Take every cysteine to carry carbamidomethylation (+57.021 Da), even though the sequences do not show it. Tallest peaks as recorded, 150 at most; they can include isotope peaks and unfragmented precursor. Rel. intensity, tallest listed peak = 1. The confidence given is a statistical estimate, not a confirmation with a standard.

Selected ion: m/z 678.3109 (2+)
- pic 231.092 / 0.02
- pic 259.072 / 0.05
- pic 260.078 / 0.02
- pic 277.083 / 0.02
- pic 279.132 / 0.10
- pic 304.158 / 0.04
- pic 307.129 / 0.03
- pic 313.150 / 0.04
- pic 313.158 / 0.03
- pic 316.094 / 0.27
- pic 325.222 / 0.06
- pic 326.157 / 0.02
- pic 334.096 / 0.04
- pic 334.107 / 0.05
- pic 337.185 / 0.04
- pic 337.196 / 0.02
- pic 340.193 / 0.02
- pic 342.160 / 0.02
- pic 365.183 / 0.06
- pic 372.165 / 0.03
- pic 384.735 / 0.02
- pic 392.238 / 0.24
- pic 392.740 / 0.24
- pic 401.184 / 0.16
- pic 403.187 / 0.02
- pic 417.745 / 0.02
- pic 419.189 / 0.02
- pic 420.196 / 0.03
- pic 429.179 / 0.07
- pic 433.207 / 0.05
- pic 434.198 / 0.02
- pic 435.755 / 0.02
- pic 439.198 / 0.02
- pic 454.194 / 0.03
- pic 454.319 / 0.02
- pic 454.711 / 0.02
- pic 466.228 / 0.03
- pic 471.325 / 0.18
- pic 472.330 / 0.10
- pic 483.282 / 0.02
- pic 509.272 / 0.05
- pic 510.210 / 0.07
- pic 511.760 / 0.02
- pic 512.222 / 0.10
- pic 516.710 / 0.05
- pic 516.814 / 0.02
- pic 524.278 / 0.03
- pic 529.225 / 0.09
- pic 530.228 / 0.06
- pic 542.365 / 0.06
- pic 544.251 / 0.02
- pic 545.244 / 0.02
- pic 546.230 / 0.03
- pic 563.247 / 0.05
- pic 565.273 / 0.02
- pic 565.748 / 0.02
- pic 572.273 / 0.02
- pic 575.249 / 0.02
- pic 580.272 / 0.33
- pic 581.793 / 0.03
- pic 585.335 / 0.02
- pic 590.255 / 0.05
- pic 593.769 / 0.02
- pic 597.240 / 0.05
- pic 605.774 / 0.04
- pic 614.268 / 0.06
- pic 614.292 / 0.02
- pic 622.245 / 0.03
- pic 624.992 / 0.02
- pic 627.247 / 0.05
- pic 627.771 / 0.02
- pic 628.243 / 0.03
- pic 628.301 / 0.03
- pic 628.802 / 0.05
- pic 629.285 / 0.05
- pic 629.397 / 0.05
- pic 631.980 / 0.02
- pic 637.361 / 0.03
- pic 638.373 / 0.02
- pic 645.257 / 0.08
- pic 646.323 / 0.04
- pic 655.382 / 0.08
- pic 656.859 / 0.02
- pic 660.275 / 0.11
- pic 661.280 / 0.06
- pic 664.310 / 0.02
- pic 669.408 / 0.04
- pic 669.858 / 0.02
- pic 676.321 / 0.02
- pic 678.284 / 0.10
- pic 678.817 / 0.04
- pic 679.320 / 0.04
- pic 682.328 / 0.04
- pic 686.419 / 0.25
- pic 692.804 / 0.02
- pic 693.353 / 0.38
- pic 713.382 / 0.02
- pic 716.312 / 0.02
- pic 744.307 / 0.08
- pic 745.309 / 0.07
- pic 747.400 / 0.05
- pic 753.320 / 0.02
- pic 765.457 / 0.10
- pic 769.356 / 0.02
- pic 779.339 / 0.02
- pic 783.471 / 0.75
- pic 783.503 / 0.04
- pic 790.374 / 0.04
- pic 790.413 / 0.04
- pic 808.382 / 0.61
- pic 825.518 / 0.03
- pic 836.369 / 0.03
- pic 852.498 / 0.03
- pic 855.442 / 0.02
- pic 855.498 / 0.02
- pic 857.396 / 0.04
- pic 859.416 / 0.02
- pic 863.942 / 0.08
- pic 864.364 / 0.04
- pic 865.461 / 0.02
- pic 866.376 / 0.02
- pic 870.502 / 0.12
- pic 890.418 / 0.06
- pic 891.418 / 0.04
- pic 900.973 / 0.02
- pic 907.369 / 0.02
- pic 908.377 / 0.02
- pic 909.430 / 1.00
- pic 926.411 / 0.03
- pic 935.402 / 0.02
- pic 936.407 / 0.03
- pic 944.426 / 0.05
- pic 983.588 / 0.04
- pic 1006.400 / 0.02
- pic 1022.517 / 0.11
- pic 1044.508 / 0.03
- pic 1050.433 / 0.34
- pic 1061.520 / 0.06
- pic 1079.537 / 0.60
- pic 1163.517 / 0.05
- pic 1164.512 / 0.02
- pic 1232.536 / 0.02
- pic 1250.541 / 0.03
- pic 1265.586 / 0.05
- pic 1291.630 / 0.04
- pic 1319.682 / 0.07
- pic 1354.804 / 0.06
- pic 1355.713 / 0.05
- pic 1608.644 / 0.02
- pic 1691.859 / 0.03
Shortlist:
1. EM[Oxidation]GLTDLFEER, confident
Molecular formula: C57H90N14O22S
Calculated mass: 1354.6075 Da
Precursor mass error: -0.2 ppm
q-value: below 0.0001
Neutral mass: 1354.607 Da
Order taken from the database: E1-M2, E10-R11
Interpreted peaks: {"259.072": "b2-H2O", "277.083": "b2", "304.158": "y2", "316.094": "b3-H2O", "334.107": "b3", "429.179": "b4-H2O", "433.207": "y3", "511.760": "y8^2+", "563.247": "y4-NH3", "580.272": "y4", "645.257": "b6-H2O", "676.321": "y5-NH3", "693.353": "y5", "790.374": "y6-H2O", "808.382": "y6", "859.416": "b8-CH4SO", "909.430": "y7", "1022.517": "y8", "1061.520": "y9-H2O", "1079.537": "y9"}

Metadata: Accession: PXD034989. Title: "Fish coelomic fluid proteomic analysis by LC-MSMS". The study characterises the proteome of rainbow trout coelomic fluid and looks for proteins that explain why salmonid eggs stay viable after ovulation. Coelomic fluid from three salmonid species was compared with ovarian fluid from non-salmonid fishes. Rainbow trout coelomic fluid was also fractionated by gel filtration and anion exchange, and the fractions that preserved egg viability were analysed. Protein cleavage by trypsin. Source instrument: timsTOF Pro.